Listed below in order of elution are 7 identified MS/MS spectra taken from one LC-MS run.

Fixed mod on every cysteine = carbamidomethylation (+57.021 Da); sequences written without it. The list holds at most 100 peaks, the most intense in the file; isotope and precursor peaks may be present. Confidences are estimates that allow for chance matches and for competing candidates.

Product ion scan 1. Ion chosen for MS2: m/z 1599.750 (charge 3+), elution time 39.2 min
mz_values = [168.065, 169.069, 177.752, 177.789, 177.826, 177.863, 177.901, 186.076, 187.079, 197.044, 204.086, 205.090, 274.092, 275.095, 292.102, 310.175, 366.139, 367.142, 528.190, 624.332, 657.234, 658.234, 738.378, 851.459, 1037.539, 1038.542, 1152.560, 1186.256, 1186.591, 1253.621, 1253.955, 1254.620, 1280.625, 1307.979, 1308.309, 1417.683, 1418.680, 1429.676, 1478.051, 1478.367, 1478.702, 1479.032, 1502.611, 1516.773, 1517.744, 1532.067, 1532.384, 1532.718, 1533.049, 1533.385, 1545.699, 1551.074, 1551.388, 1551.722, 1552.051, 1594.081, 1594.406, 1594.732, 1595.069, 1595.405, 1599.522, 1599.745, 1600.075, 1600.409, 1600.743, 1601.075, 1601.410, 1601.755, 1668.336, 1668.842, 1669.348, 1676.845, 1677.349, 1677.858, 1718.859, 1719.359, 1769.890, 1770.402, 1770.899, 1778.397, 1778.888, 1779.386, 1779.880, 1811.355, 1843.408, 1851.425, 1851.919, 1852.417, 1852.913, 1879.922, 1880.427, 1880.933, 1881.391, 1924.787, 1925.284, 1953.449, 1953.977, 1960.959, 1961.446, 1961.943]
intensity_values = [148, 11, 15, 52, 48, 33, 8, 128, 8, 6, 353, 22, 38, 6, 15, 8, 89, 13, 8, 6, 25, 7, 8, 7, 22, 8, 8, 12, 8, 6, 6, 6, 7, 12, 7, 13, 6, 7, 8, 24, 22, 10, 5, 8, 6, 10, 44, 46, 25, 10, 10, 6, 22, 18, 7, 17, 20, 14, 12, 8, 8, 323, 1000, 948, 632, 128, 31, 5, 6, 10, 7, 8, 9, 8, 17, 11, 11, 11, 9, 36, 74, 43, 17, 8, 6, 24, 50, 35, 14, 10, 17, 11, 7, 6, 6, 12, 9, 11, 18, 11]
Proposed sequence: EEQFNSTFRVVSVLTVVHQDWLNGKEYK with an N-glycan of about 1445 Da, composition not settled
Confidence: 90%
Assigned peaks:
precursor 3+ iso1 1600.08
precursor 3+ iso2 1600.41
precursor 3+ iso3 1600.74
HexNAc oxonium 204.09
precursor 3+ 1599.75
HexNAc-2H2O oxonium 168.07
HexNAc-H2O oxonium 186.08
HexHexNAc oxonium 366.14
Y1 2+ iso1 1778.89
Y1+Fuc 2+ iso1 1851.92
Y1 2+ iso2 1779.39
Y1 2+ 1778.40
Y1+Fuc 2+ iso2 1852.42
Y1+Fuc 2+ 1851.43
y8 1037.54
HexNAc oxonium iso1 205.09
Y3 2+ iso1 1961.45
Y1 2+ iso3 1779.88
Y2 2+ iso1 1880.43
Y1+Fuc 2+ iso3 1852.91
HexHexNAc oxonium iso1 367.14
y11 1417.68
Y2 2+ iso2 1880.93
HexNAc-2H2O oxonium iso1 169.07
Y3 2+ iso2 1961.94
Y3 2+ 1960.96
Y2 2+ 1879.92
Y0 2+ iso1 1677.35
y6 738.38
Y0 2+ iso2 1677.86
HexNAc-H2O oxonium iso1 187.08
y2 310.18
Y0 2+ 1676.85
y9 1152.56
y8 iso1 1038.54
Hex2HexNAc oxonium 528.19
y10 1280.63
y7 851.46
y5 624.33
Y2 3+ 1253.62
y11 iso1 1418.68
Y2 3+ iso1 1253.96

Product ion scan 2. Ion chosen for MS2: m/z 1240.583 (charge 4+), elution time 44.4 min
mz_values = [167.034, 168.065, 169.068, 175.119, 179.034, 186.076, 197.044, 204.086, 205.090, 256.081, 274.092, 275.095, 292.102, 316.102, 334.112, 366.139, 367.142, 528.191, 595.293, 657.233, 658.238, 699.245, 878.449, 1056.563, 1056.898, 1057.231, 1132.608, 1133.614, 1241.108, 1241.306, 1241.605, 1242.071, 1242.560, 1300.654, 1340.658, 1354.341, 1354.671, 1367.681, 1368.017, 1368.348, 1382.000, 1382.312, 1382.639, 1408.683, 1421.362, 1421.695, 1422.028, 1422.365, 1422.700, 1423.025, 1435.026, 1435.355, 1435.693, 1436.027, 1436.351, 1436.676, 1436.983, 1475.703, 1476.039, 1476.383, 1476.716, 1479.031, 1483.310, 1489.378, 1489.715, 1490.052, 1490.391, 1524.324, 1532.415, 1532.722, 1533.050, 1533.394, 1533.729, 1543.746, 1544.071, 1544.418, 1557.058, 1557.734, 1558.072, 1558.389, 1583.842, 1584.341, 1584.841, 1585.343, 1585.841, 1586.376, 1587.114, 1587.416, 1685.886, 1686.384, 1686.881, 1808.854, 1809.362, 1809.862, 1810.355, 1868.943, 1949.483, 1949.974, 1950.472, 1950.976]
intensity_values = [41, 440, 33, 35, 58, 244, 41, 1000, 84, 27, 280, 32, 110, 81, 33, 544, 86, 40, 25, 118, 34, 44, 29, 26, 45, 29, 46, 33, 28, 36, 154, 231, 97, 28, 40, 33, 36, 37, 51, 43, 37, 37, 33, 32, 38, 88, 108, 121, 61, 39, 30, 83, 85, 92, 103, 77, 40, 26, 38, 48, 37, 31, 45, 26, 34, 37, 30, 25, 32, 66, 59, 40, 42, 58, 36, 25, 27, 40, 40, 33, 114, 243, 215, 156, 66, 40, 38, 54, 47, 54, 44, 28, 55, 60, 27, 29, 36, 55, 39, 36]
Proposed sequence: LSLHRPALEDLLLGSEANLTCTLTGLR carrying about 1996 Da of N-glycan of unsettled composition
Confidence: 90%
Assigned peaks:
HexNAc oxonium 204.09
HexHexNAc oxonium 366.14
HexNAc-2H2O oxonium 168.07
NeuAc-H2O oxonium 274.09
HexNAc-H2O oxonium 186.08
Y1 2+ iso1 1584.34
Y1 2+ iso2 1584.84
Y1 2+ iso3 1585.34
HexHexNAcNeuAc oxonium 657.23
Y1 2+ 1583.84
NeuAc oxonium 292.10
HexHexNAc oxonium iso1 367.14
HexNAc oxonium iso1 205.09
b10 1132.61
Hex2HexNAc oxonium 528.19
y14-NH3 iso1 1476.72
y1 175.12
HexHexNAcNeuAc oxonium iso1 658.24
HexNAc-2H2O oxonium iso1 169.07
b10 iso1 1133.61
NeuAc-H2O oxonium iso1 275.10
y14-NH3 1475.70

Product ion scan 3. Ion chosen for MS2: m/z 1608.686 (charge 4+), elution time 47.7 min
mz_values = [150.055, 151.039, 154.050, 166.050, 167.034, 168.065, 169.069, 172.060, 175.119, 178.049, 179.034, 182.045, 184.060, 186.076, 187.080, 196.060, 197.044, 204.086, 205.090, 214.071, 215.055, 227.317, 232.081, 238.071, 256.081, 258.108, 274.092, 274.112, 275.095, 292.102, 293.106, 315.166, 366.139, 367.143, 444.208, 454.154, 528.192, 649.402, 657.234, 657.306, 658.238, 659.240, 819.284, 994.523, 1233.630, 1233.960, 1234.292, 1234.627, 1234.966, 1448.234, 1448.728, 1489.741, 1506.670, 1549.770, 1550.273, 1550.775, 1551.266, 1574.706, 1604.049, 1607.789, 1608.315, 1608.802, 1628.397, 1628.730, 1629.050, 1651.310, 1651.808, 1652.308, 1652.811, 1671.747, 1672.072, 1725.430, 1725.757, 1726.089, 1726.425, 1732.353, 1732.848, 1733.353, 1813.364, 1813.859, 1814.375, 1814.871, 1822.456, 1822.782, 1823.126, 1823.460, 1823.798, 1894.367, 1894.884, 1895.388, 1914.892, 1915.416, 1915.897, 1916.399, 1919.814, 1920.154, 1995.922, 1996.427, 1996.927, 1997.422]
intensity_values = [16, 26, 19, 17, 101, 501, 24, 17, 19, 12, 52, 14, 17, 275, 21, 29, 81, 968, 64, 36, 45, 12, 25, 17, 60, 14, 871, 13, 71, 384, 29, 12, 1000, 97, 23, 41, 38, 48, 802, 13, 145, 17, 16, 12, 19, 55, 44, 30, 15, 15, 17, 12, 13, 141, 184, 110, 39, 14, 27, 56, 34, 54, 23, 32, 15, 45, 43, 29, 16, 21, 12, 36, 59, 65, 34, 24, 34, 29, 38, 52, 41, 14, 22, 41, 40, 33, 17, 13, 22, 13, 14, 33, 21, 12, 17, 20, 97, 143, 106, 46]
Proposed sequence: SVQEIQATFFYFTPNKTEDTIFLR with an N-glycan of about 3535 Da, composition not settled, taking the precursor as the M+1 isotope peak
Confidence: 90%
Assigned peaks:
HexHexNAc oxonium 366.14
HexNAc oxonium 204.09
NeuAc-H2O oxonium 274.09
HexHexNAcNeuAc oxonium 657.23
HexNAc-2H2O oxonium 168.07
NeuAc oxonium 292.10
HexNAc-H2O oxonium 186.08
Y1 2+ iso1 1550.27
HexHexNAcNeuAc oxonium iso1 658.24
Y1 2+ 1549.77
Y1 2+ iso2 1550.78
HexHexNAc oxonium iso1 367.14
NeuAc-H2O oxonium iso1 275.10
HexNAc oxonium iso1 205.09
Y4 2+ iso1 1813.86
y5 649.40
Y2 2+ 1651.31
Y2 2+ iso1 1651.81
Y4 2+ iso2 1814.38
Y1 2+ iso3 1551.27
Hex2HexNAc oxonium 528.19
Y4 2+ 1813.36
NeuAc oxonium iso1 293.11
Y2 2+ iso2 1652.31
HexNAc-2H2O oxonium iso1 169.07
b4 444.21
HexNAc-H2O oxonium iso1 187.08
y1 175.12
HexHexNAcNeuAc oxonium iso2 659.24
Y0 2+ iso1 1448.73
Y2 2+ iso3 1652.81
Y0 2+ 1448.23
internal QE 258.11
Y4 2+ iso3 1814.87
y8 994.52
b3 315.17

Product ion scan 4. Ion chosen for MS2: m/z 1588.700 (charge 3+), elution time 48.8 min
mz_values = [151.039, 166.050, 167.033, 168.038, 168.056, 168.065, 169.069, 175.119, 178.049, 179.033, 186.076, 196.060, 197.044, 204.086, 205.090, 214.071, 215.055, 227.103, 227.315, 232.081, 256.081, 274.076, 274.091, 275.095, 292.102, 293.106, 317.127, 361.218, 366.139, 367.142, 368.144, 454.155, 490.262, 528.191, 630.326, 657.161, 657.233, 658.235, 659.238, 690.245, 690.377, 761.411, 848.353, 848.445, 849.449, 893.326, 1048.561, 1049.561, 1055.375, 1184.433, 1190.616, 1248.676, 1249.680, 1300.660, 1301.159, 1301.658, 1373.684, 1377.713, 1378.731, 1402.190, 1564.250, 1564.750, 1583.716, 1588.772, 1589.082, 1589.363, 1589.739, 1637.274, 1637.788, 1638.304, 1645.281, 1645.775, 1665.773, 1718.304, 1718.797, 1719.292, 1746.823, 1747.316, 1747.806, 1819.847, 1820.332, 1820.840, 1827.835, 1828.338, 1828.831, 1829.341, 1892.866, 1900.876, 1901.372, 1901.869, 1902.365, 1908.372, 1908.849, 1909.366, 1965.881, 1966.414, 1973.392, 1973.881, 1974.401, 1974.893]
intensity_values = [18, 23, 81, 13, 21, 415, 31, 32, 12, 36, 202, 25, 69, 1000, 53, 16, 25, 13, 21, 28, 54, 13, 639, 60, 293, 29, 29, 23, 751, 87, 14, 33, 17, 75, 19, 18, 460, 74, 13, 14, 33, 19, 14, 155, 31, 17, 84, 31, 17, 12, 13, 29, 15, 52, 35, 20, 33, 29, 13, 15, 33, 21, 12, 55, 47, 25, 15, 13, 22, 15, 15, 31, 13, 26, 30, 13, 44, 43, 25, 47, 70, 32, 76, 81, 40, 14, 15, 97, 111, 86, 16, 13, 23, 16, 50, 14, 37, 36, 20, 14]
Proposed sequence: GCVLLSYLNETVTVSASLESVR carrying about 2367 Da of N-glycan of unsettled composition
Confidence: 90%
Assigned peaks:
HexNAc oxonium 204.09
HexHexNAc oxonium 366.14
NeuAc-H2O oxonium 274.09
HexHexNAcNeuAc oxonium 657.23
HexNAc-2H2O oxonium 168.07
NeuAc oxonium 292.10
HexNAc-H2O oxonium 186.08
y8 848.45
HexHexNAc oxonium iso1 367.14
y10 1048.56
Hex2HexNAc oxonium 528.19
HexHexNAcNeuAc oxonium iso1 658.24
NeuAc-H2O oxonium iso1 275.10
HexNAc oxonium iso1 205.09
Y1 2+ 1300.66
Y1 2+ iso1 1301.16
y6 690.38
Y4 2+ 1564.25
y1 175.12
y10 iso1 1049.56
y8 iso1 849.45
Y5 2+ iso1 1645.78
HexNAc-2H2O oxonium iso1 169.07
y12 1248.68
b3 317.13
y13 1377.71
NeuAc oxonium iso1 293.11
y3 361.22
Y4 2+ iso1 1564.75
Y1 2+ iso2 1301.66
y7 761.41
b6 630.33
y4 490.26
Y2 2+ 1402.19
Y5 2+ 1645.28
y12 iso1 1249.68
HexHexNAc oxonium iso2 368.14
HexHexNAcNeuAc oxonium iso2 659.24

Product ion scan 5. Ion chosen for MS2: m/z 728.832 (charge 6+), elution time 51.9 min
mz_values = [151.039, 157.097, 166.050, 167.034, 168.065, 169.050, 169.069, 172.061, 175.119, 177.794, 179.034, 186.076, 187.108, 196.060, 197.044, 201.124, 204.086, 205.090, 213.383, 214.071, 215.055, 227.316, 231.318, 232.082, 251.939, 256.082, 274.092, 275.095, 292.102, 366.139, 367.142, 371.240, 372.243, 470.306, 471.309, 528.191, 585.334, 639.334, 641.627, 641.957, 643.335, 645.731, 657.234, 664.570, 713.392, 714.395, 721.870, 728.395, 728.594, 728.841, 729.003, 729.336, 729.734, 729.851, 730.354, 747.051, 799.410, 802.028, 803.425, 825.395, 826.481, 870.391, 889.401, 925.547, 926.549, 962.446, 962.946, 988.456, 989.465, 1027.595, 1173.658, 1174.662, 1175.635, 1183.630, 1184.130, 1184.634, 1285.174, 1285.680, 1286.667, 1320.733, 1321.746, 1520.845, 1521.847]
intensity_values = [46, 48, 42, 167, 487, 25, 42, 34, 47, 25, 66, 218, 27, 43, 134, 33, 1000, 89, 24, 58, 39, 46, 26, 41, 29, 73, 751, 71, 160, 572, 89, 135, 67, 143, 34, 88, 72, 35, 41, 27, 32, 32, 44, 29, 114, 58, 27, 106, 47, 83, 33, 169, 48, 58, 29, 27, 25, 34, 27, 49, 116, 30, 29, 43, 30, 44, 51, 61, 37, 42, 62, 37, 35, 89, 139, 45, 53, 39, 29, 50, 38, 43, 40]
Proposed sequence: VSN(+2204.77)QTLSLFFTVLQDVPVR
Confidence: 90%
Monoisotopic mass: 4366.9460 Da | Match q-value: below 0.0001
Assigned peaks:
HexNAc oxonium 204.09
NeuAc-H2O oxonium 274.09
HexHexNAc oxonium 366.14
HexNAc-2H2O oxonium 168.07
HexNAc-H2O oxonium 186.08
NeuAc oxonium 292.10
y4 470.31
Y1 2+ iso1 1184.13
y3 371.24
y7 826.48
y6 713.39
HexNAc oxonium iso1 205.09
HexHexNAc oxonium iso1 367.14
Y1 2+ 1183.63
Hex2HexNAc oxonium 528.19
y5 585.33
NeuAc-H2O oxonium iso1 275.10
y3 iso1 372.24
y10 1173.66
y6 iso1 714.40
Y2 2+ 1285.17
y11 1320.73
y1 175.12
Y1 2+ iso2 1184.63
HexHexNAcNeuAc oxonium 657.23
y13 1520.85
y8 925.55
HexNAc-2H2O oxonium iso1 169.07
y13 iso1 1521.85
Y2 2+ iso1 1285.68
y11 iso1 1321.75
y10 iso1 1174.66
y4 iso1 471.31
internal LS 201.12
b6 643.34
y8 iso1 926.55
b2 187.11

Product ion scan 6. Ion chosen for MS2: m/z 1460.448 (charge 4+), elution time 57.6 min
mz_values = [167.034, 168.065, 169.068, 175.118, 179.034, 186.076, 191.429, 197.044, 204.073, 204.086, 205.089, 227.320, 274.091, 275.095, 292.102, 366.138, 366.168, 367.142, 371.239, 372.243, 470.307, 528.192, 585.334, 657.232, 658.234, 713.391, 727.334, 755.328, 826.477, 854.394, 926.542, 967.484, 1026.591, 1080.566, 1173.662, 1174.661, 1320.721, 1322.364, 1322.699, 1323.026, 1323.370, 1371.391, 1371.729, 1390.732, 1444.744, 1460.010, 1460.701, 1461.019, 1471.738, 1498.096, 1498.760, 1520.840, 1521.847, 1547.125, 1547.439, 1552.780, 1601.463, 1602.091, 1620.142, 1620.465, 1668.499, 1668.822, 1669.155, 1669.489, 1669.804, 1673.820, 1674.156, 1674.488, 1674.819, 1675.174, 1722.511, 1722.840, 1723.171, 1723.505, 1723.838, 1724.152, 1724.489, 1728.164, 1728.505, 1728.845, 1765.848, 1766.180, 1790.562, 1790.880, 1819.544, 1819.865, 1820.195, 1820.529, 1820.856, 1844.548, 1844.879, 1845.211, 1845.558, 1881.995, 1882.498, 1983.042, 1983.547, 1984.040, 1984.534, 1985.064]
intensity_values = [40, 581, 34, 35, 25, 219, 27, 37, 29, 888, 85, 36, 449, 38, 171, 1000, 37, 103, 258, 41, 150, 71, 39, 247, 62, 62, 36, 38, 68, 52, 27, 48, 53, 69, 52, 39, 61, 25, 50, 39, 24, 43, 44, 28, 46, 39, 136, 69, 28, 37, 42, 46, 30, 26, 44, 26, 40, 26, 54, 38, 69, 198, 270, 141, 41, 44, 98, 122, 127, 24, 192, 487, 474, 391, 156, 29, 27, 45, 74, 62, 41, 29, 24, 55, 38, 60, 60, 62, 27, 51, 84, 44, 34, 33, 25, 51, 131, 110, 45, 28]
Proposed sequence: TEVSSNHVLIYLDKVSN(+2075.73)QTLSLFFTVLQDVPVR isolated at M+1
Confidence: 90%
Monoisotopic mass: 5836.7338 Da | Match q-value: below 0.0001
Assigned peaks:
HexHexNAc oxonium 366.14
HexNAc oxonium 204.09
HexNAc-2H2O oxonium 168.07
NeuAc-H2O oxonium 274.09
y3 371.24
HexHexNAcNeuAc oxonium 657.23
HexNAc-H2O oxonium 186.08
NeuAc oxonium 292.10
y4 470.31
Y1 2+ iso1 1983.55
Y1 2+ iso2 1984.04
HexHexNAc oxonium iso1 367.14
HexNAc oxonium iso1 205.09
Hex2HexNAc oxonium 528.19
b10 1080.57
y7 826.48
HexHexNAcNeuAc oxonium iso1 658.23
y6 713.39
y11 1320.72
y9 1026.59
b8 854.39
y10 1173.66
Y1 2+ 1983.04
Y1 3+ iso1 1322.70
b9 967.48
y13 1520.84
Y1 2+ iso3 1984.53
y3 iso1 372.24
y5 585.33
Y1 3+ iso2 1323.03
y10 iso1 1174.66
NeuAc-H2O oxonium iso1 275.10
b7 755.33
Y4 3+ 1498.10
a7 727.33
y1 175.12
HexNAc-2H2O oxonium iso1 169.07
y13 iso1 1521.85
b13 1471.74
Y1 3+ 1322.36
Y1 3+ iso3 1323.37

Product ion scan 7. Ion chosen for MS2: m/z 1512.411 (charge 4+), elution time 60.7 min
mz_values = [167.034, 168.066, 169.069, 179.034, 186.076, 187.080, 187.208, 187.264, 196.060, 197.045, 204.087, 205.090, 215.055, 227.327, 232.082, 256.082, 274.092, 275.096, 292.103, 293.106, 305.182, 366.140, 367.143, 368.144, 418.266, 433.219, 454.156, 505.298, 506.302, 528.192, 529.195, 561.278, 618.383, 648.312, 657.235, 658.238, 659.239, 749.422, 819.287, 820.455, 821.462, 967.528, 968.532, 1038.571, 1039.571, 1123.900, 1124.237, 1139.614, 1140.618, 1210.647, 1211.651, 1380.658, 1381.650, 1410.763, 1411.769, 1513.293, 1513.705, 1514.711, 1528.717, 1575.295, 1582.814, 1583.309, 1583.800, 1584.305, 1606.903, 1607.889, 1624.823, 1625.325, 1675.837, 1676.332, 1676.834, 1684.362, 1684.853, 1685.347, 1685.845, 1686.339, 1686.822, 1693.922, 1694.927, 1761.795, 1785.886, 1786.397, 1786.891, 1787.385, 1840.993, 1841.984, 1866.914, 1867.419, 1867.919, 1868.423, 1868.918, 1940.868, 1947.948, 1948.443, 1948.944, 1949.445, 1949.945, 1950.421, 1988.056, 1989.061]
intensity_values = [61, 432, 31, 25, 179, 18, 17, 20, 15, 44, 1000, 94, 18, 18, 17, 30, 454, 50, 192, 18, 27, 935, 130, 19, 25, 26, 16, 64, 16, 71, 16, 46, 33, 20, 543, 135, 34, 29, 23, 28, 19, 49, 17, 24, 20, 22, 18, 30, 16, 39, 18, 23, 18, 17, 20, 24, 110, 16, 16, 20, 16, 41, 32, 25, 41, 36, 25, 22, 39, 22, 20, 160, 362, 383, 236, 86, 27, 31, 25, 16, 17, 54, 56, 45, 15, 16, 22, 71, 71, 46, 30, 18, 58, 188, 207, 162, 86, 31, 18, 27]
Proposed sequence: QLAHQSNSTNIFFSPVSIATAFAMLSLGTK carrying about 2864 Da of N-glycan of unsettled composition, taking the precursor as the M+1 isotope peak
Confidence: 90%
Assigned peaks:
HexNAc oxonium 204.09
HexHexNAc oxonium 366.14
HexNAc-2H2O oxonium 168.07
HexNAc-H2O oxonium 186.08
HexHexNAc oxonium iso1 367.14
HexNAc oxonium iso1 205.09
Y2+Fuc 2+ iso1 1867.92
Hex2HexNAc oxonium 528.19
Y2+Fuc 2+ 1867.42
y5 505.30
y9 967.53
Y2+Fuc 2+ iso2 1868.42
b5-NH3 561.28
y16 1606.90
y12 1210.65
y6 618.38
HexNAc-2H2O oxonium iso1 169.07
y17 1693.92
y11 1139.61
Y2+Fuc 2+ iso3 1868.92
y7 749.42
y8 820.46
y19 iso1 1989.06
y3 305.18
b4-NH3 433.22
y4 418.27
y17 iso1 1694.93
y10 1038.57
y10 iso1 1039.57
b6-NH3 648.31
y14 iso1 1411.77
HexHexNAc oxonium iso2 368.14
y8 iso1 821.46
y12 iso1 1211.65
HexNAc-H2O oxonium iso1 187.08
y19 1988.06
y14 1410.76
y9 iso1 968.53
y18 iso1 1841.98
y5 iso1 506.30
y11 iso1 1140.62
Hex2HexNAc oxonium iso1 529.20
y18 1840.99

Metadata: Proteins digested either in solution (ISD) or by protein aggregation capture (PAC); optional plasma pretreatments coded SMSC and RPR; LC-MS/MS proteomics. Digest: trypsin. Dissociation method: HCD.